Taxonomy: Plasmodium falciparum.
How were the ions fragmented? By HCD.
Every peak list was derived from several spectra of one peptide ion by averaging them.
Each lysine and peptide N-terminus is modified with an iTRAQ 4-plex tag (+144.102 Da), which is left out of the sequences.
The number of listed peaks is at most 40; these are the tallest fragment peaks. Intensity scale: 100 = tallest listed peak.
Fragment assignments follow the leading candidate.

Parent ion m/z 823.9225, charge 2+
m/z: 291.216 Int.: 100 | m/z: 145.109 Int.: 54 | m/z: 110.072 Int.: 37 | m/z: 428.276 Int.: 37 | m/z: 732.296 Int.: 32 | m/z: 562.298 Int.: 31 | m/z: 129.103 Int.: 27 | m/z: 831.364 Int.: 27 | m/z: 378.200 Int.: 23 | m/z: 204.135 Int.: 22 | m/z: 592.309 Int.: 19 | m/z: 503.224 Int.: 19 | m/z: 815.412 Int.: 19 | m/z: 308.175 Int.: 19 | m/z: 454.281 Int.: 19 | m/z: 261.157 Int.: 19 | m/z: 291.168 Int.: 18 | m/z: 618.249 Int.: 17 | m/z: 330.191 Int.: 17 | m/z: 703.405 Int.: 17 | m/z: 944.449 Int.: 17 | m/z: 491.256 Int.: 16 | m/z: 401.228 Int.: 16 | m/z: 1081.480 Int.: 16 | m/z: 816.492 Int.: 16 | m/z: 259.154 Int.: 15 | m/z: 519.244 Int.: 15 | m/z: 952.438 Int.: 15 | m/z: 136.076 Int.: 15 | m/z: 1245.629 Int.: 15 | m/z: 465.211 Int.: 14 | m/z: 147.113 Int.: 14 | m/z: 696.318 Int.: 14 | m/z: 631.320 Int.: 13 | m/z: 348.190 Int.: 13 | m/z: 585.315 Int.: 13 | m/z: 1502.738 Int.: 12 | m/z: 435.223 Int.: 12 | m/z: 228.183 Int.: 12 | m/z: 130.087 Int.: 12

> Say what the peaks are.
m/z 291.216: y1
m/z 428.276: y2
m/z 703.405: y4
m/z 816.492: y5
m/z 503.224: b3
m/z 618.249: b4
m/z 732.296: b5
m/z 831.364: b6
m/z 944.449: b7
m/z 815.412: parent-NH3²⁺
m/z 110.072: immonium H
m/z 145.109: tag ion

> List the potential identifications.
ENDDNVLFQHK
Assignment confidence: secure, 99%

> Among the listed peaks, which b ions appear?
b3, b4, b5, b6 and b7.